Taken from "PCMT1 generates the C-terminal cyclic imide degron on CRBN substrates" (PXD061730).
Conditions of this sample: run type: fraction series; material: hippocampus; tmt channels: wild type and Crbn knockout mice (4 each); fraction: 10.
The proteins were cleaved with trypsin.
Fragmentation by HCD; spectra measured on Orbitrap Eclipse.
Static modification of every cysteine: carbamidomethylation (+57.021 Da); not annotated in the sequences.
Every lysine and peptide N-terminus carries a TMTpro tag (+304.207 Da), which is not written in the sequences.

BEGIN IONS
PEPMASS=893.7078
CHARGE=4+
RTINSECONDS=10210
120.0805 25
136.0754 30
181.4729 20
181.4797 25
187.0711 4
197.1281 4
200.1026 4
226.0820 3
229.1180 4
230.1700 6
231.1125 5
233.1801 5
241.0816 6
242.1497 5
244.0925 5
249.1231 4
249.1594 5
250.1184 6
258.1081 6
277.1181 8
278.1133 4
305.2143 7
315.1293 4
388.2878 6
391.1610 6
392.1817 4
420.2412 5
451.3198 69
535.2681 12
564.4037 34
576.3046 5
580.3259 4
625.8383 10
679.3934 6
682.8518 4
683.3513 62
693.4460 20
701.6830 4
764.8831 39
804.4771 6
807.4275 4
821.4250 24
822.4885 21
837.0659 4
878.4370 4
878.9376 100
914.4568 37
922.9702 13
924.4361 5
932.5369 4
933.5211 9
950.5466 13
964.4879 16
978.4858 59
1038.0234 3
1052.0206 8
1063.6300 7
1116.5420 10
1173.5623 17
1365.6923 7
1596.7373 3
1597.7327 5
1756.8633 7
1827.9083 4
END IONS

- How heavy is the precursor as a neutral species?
  It is 3570.802 Da, since (m/z − 1.00728) × 4 gives that value.

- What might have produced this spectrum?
  #1 DDSYRPIVDYIDAQFENYLQEELK (confident)

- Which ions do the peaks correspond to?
  120.0805 is imm(F); 136.0754 is imm(Y); 187.0711 is int. DA; 200.1026 is int. AQ; 226.0820 is int. EN-H2O; 229.1180 is int. ID; 242.1497 is int. LQ; 244.0925 is int. EN; 249.1231 is int. FE-CO; 250.1184 is int. NY-CO; 258.1081 is int. QE; 277.1181 is int. FE; 278.1133 is int. NY; 305.2143 is cleaved tag; 315.1293 is int. DAQ; 391.1610 is int. FEN; 392.1817 is int. DYI; 420.2412 is b1; 451.3198 is y1; 535.2681 is b2; 564.4037 is y2; 576.3046 is b7(2+); 625.8383 is b8(2+); 683.3513 is b9(2+); 693.4460 is y3; 764.8831 is b10(2+); 804.4771 is y4-H2O; 821.4250 is b11(2+); 822.4885 is y4; 878.9376 is b12(2+); 914.4568 is b13(2+); 924.4361 is b5-NH3; 932.5369 is y5-H2O; 933.5211 is y5-NH3; 950.5466 is y5; 978.4858 is b14(2+); 1052.0206 is b15(2+); 1063.6300 is y6; 1116.5420 is b16(2+); 1173.5623 is b17(2+); 1365.6923 is b9; 1756.8633 is b12; 1827.9083 is b13

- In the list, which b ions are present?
  b1, b2, b7, b8, b9, b10, b11, b12, b13, b14, b15, b16 and b17.